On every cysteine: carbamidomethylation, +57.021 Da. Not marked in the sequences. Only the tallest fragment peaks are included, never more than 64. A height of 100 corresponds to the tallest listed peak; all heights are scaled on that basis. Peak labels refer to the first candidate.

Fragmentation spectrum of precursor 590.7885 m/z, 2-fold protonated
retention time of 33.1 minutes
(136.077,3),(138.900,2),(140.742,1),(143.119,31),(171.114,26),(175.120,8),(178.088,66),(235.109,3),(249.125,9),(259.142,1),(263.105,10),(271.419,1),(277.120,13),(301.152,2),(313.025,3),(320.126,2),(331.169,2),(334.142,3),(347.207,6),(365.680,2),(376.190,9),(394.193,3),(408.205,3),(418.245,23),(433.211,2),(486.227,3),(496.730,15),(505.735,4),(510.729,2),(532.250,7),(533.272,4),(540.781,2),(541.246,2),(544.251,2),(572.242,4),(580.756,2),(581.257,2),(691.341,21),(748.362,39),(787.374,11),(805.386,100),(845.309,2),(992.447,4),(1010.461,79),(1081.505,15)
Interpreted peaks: y9 (805.386), y8 (748.362), y4 (418.245), y7 (691.341), y9-H2O (787.374), b3 (376.190), y1 (175.120), y3 (347.207), y5 (533.272), imm Y (136.077), y9-H2O 2+ (394.193), int(AY) (235.109), b4 (433.211), y8-H2O 2+ (365.680), y2-NH3 (259.142)
Matches:
#1 (+42.01)-VAYGGTGDAATR (confidence 99%)
Modified residues: acetylation on the N-terminus
Error: +8.8 ppm
Bonds covered: 7 of 11
Protein match: Aldehyde dehydrogenase, dimeric NADP-preferring (ALDH3A1, P30838)
Protein's organism: Homo sapiens

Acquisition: Sample species: Homo sapiens. Digested with trypsin. The spectra were recorded with HCD fragmentation.